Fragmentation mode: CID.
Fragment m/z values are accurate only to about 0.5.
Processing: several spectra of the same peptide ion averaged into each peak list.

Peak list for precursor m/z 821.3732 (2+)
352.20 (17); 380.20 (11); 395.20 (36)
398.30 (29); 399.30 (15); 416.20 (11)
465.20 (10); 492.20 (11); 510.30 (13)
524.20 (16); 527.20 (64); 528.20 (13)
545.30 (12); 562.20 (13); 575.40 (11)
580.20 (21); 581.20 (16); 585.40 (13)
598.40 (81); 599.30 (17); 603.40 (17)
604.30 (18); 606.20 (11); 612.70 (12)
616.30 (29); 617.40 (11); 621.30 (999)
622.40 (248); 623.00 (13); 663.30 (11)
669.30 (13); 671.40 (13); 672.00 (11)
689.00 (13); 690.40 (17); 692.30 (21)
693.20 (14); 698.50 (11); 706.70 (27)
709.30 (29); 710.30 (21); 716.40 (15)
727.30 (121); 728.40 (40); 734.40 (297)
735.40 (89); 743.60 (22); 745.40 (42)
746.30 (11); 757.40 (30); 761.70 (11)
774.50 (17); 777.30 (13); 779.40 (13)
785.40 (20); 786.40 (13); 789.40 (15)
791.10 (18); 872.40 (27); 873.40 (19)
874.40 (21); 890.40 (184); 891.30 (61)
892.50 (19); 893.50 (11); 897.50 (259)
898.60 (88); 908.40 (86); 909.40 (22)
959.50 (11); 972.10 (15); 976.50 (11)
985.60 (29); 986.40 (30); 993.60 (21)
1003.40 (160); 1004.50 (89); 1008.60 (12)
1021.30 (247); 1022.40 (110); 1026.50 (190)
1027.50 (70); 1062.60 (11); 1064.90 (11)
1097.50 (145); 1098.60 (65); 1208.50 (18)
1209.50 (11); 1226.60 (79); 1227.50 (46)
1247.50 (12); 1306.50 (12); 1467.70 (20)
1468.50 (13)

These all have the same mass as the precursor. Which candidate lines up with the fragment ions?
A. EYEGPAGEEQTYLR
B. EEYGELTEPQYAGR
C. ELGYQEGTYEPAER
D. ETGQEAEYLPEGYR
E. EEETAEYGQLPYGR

ETGQEAEYLPEGYR, candidate D.

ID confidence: confident
Interpreted peaks: y3 395.20, y5 621.30, y6 734.40, y7 897.50, y8 1026.50, y9 1097.50, y10 1226.60, b6 616.30, b7 745.40, b8 908.40, b13 1467.70, b4-18 398.30, b5-18 527.20, b6-18 598.40, b7-18 727.30, b8-18 890.40, b9-18 1003.40, b6 isotope 617.40, y5 isotope 622.40, y6 isotope 735.40, b7 isotope 746.30, y7 isotope 898.60, b8 isotope 909.40, b9-18 isotope 1004.50, y8 isotope 1027.50, y9 isotope 1098.60, y10 isotope 1227.50, b13 isotope 1468.50